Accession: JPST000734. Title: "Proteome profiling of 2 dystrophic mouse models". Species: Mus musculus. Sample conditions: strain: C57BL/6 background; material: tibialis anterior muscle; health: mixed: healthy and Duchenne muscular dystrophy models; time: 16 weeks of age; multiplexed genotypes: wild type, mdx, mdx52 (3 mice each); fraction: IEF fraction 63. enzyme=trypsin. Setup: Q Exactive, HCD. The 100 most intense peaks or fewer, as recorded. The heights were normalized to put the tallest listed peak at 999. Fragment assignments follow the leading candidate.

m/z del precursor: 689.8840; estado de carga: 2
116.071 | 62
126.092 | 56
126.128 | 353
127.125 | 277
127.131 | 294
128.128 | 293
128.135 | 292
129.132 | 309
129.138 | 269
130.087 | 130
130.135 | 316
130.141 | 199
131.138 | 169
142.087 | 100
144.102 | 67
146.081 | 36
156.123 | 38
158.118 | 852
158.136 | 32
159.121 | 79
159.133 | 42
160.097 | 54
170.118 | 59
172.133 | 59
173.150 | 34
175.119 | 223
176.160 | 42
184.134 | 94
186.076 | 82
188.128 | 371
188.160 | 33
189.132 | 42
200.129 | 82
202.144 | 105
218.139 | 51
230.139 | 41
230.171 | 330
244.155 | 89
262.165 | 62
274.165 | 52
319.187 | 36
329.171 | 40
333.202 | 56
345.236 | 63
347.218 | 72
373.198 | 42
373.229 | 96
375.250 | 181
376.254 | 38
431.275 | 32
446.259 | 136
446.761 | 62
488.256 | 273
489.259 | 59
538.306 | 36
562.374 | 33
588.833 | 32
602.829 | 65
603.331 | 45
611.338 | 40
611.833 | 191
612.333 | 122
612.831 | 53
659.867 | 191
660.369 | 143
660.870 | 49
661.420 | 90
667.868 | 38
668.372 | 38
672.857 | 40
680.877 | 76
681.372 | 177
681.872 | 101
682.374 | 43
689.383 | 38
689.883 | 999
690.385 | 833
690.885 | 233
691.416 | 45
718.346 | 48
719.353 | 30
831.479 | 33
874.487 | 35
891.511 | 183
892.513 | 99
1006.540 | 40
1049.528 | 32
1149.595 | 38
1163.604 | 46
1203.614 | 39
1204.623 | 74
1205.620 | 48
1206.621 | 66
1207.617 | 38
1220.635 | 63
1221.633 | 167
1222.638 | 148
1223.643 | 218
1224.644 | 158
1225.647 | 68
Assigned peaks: 175.119 y1 +R, 661.420 y3 +K[TMT6plex]E, 891.511 y5 +TE, 446.259 y5++, 1006.540 y6 +D, 373.229 b1 +[TMT6plex]-E[Methyl], 488.256 b2 +D, 718.346 b4 +TE, 538.306 b5++ +K[TMT6plex], 602.829 b6++ +E, 874.487 y5-NH3, 345.236 a1, 680.877 prec-H2O++, 681.372 prec-NH3++, 689.883 prec++, 230.171 intact tag, 126.128 reporter, 127.125 reporter, 127.131 reporter, 128.128 reporter, 128.135 reporter, 129.132 reporter, 129.138 reporter, 130.135 reporter, 130.141 reporter, 131.138 reporter, 446.761 y5++ M+1, 489.259 b2 M+1, 603.331 b6++ M+1, 681.872 prec-NH3++ M+1, 682.374 prec-NH3++ M+2, 690.385 prec++ M+1, 690.885 prec++ M+2, 719.353 b4 M+1, 892.513 y5 M+1
Proposed peptide: [TMT6plex]-E[Methyl]DTEK[TMT6plex]ER (confidence 0.90)
Mass error: +2.1 ppm
Share of listed intensity explained: 56%
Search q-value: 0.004
Order not fixed by the main ion series: T3-E4